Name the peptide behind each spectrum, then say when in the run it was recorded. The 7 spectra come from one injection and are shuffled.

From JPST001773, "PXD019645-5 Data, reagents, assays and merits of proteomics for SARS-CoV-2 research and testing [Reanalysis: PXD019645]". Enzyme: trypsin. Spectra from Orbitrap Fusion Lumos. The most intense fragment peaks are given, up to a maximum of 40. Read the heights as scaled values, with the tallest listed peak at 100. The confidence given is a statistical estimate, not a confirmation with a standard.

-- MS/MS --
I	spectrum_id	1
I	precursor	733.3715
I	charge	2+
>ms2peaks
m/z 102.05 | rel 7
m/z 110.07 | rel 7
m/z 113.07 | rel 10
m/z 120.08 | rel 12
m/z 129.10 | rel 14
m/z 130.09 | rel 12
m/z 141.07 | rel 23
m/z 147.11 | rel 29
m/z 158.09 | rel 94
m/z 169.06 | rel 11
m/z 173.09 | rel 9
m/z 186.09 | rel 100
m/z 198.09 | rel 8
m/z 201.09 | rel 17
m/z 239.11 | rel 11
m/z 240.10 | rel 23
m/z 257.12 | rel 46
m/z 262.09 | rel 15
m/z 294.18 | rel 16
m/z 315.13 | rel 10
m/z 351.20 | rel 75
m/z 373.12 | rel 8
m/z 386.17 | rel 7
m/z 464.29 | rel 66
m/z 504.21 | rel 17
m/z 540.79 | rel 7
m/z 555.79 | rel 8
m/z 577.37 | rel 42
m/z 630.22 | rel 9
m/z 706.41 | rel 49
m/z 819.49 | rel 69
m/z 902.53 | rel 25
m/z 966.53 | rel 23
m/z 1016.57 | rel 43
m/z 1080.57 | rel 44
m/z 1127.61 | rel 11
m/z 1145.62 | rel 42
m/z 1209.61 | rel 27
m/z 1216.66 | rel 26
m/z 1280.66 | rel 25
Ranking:
1. NAAENM[Oxidation]LEILGFK	99%
Peak labels: y1 at 147.11, y2 at 294.18, y3 at 351.20, y4 at 464.29, y5 at 577.37, y6 at 706.41, y7 at 819.49, y8 at 966.53, y9 at 1080.57, y9++ at 540.79, y10 at 1209.61, y11 at 1280.66, b2 at 186.09, b3 at 257.12, b4 at 386.17, y1-H2O at 129.10, y1-NH3 at 130.09, y8-CH4SO at 902.53, y9-CH4SO at 1016.57, y10-CH4SO at 1145.62, y11-CH4SO at 1216.66, b2-NH3 at 169.06, b3-H2O at 239.11, b3-NH3 at 240.10, b6-NH3 at 630.22, a2 at 158.09, internal-AE-CO at 173.09, internal-AE at 201.09, internal-NM[Oxidation] at 262.09, internal-AEN at 315.13, internal-ENM[Oxidation]L at 504.21, imm(E) at 102.05, imm(F) at 120.08
Recorded at 12.9 min

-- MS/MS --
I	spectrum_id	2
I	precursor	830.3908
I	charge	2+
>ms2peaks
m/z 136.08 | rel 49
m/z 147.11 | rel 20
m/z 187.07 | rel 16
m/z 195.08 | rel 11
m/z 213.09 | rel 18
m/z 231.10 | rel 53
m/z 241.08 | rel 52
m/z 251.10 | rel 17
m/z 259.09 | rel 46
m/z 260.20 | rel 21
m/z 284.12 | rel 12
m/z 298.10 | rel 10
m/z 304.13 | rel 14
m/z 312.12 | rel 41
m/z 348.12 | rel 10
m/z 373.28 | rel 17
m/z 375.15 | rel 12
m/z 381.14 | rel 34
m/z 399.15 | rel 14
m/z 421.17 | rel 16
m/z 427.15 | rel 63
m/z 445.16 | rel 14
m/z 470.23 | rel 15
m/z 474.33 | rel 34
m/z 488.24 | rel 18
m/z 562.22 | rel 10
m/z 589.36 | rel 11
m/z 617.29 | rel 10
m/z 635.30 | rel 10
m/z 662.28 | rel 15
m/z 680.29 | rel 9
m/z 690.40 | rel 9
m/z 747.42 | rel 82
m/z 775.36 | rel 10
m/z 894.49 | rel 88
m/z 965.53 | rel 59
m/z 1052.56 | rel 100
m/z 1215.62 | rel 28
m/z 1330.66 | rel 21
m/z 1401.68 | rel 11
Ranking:
1. EEADYSAFGTDTLIK	99%
Peak labels: y1 at 147.11, y2 at 260.20, y3 at 373.28, y4 at 474.33, y5 at 589.36, y6 at 690.40, y7 at 747.42, y8 at 894.49, y9 at 965.53, y10 at 1052.56, y11 at 1215.62, y12 at 1330.66, y13 at 1401.68, b2 at 259.09, b4 at 445.16, b2-H2O at 241.08, b3-H2O at 312.12, b4-H2O at 427.15, a2 at 231.10, internal-AD at 187.07, internal-YS at 251.10, internal-GTDT at 375.15, internal-FGTD at 421.17, imm(Y) at 136.08
Recorded at 12.2 min

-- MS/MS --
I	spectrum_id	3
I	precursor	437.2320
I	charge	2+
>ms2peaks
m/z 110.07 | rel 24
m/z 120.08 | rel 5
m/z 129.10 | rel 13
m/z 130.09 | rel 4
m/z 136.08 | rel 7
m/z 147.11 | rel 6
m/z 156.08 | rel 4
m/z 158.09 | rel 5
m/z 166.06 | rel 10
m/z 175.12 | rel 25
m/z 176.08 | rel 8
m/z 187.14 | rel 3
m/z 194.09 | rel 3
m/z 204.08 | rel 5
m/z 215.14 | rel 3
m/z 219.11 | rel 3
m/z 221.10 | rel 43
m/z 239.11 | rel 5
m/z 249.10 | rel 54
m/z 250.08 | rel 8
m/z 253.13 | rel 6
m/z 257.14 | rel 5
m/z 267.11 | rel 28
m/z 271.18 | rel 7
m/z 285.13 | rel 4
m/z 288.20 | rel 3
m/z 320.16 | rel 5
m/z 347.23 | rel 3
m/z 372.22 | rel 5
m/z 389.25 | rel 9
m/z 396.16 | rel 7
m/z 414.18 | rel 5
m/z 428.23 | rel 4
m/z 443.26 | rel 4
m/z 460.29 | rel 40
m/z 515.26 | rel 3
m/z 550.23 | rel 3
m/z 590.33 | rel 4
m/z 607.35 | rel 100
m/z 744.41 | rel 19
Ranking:
1. EHFATIR	99%
Peak labels: y1 at 175.12, y2 at 288.20, y3 at 389.25, y4 at 460.29, y5 at 607.35, y6 at 744.41, b2 at 267.11, b3 at 414.18, y1-NH3 at 158.09, y2-NH3 at 271.18, y3-NH3 at 372.22, y4-NH3 at 443.26, y5-NH3 at 590.33, b2-H2O at 249.10, b3-H2O at 396.16, a2 at 239.11, p-H2O++ at 428.23, internal-TI-CO at 187.14, internal-TI at 215.14, internal-FA at 219.11, internal-HF-CO at 257.14, internal-HF at 285.13, internal-FAT at 320.16, imm(H) at 110.07, imm(F) at 120.08
Recorded at 4.0 min

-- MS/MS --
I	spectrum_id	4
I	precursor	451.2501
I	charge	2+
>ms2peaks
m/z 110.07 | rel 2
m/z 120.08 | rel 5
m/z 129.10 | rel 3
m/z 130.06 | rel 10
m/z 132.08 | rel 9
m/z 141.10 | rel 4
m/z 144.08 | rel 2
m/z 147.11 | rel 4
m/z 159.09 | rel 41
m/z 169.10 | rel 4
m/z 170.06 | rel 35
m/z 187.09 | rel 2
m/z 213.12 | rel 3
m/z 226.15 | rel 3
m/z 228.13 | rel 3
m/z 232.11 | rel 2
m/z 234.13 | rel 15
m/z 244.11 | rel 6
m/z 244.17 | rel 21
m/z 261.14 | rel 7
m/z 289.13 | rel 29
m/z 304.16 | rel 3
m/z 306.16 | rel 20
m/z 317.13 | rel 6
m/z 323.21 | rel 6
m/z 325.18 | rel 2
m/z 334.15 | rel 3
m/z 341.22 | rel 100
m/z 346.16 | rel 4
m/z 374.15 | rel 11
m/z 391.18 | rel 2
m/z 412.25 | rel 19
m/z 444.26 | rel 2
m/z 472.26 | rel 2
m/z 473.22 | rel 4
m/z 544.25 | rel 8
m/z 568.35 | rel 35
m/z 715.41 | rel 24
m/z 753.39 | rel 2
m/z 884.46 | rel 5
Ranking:
1. WFGVAPPK	99%
Peak labels: y1 at 147.11, y2 at 244.17, y3 at 341.22, y4 at 412.25, y6 at 568.35, y7 at 715.41, b2 at 334.15, b3 at 391.18, y1-H2O at 129.10, y2-H2O at 226.15, y3-H2O at 323.21, a2 at 306.16, internal-AP-CO at 141.10, internal-AP at 169.10, internal-GVA at 228.13, internal-FGV at 304.16, internal-GVAP at 325.18, imm(F) at 120.08, imm(W) at 159.09
Recorded at 10.0 min

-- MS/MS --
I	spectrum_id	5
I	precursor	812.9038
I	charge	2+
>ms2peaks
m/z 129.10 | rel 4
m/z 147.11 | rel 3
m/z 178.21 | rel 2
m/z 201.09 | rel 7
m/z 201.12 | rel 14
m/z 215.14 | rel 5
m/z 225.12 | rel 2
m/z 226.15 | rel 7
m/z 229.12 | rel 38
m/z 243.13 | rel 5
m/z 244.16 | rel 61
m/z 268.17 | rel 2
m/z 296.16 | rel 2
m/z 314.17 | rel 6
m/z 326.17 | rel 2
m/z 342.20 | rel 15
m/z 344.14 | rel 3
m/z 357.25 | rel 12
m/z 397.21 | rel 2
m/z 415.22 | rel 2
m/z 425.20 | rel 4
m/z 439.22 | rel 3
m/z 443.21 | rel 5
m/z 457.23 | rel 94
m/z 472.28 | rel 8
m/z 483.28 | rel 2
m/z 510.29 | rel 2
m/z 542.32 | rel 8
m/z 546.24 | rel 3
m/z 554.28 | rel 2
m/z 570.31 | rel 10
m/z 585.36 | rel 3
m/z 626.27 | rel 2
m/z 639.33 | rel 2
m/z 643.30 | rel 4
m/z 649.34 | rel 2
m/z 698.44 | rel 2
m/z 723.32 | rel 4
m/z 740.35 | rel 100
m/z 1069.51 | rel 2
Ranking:
1. ELAEITLDPPPNC[Carbamidomethyl]R	99%
Peak labels: y4 at 546.24, y5 at 643.30, y6 at 740.35, y9 at 1069.51, b2 at 243.13, b3 at 314.17, b4 at 443.21, y5-NH3 at 626.27, y6-NH3 at 723.32, b2-H2O at 225.12, b3-H2O at 296.16, b4-H2O at 425.20, b6-H2O at 639.33, a2 at 215.14, a4 at 415.22, internal-LDP at 326.17
Recorded at 11.0 min

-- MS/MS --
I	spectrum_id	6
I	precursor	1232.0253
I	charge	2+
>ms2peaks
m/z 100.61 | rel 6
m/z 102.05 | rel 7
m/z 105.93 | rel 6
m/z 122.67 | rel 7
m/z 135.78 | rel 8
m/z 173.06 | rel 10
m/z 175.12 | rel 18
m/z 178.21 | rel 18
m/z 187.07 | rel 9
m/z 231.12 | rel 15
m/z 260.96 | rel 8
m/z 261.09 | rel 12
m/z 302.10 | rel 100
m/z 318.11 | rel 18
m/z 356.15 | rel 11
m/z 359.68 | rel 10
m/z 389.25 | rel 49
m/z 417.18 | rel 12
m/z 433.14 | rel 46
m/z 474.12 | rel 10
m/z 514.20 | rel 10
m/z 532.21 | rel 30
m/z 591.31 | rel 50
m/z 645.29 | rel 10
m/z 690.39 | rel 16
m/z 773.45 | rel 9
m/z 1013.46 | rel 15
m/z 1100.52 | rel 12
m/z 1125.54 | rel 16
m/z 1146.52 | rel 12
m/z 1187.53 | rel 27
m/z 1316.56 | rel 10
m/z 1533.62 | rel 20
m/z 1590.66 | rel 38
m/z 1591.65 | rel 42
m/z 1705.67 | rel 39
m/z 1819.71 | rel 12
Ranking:
1. DGEMVLLDGGC[Carbamidomethyl]ESSC[Carbamidomethyl]YVSDITR	99%
Peak labels: y1 at 175.12, y3 at 389.25, y5 at 591.31, y6 at 690.39, y8 at 1013.46, y9 at 1100.52, y10 at 1187.53, y11 at 1316.56, y13 at 1533.62, y14 at 1590.66, y15 at 1705.67, b2 at 173.06, b3 at 302.10, b4 at 433.14, b5 at 532.21, b6 at 645.29, b5-H2O at 514.20, internal-MV at 231.12, internal-EM at 261.09, internal-GEM at 318.11, internal-GEMV at 417.18, imm(E) at 102.05
Recorded at 14.5 min

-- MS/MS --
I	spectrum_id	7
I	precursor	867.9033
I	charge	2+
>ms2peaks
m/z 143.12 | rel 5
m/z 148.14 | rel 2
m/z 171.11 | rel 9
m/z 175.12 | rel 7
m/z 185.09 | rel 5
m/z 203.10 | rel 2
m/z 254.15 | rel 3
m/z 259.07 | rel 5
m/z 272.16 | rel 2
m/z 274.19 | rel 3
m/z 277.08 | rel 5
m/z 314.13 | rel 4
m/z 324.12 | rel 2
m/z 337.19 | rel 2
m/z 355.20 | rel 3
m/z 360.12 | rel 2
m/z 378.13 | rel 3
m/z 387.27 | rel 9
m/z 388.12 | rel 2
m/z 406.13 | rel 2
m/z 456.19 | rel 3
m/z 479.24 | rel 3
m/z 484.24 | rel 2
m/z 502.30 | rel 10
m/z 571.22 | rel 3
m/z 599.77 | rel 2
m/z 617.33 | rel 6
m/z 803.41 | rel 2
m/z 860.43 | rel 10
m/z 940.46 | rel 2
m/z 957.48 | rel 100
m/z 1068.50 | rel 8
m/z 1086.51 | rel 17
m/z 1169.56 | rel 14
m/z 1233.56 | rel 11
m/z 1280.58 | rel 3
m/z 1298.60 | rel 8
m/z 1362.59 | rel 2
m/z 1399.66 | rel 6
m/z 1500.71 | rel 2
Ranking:
1. VATTEM[Oxidation]EPGWDDLVR	99%
Peak labels: y1 at 175.12, y2 at 274.19, y3 at 387.27, y4 at 502.30, y5 at 617.33, y6 at 803.41, y7 at 860.43, y8 at 957.48, y8++ at 479.24, y9 at 1086.51, y10 at 1233.56, y11 at 1362.59, b2 at 171.11, b3 at 272.16, y8-NH3 at 940.46, y9-H2O at 1068.50, y10-CH4SO at 1169.56, y11-CH4SO at 1298.60, y12-CH4SO at 1399.66, b3-H2O at 254.15, b4-H2O at 355.20, b5-H2O at 484.24, a2 at 143.12, internal-TT-H2O at 185.09, internal-TT at 203.10, internal-EM[Oxidation]-H2O at 259.07, internal-EM[Oxidation] at 277.08, internal-TEM[Oxidation]-H2O at 360.12, internal-TEM[Oxidation] at 378.13, internal-EM[Oxidation]E-H2O at 388.12, internal-EM[Oxidation]E at 406.13, internal-PGWD at 456.19, internal-PGWDD at 571.22
Recorded at 11.3 min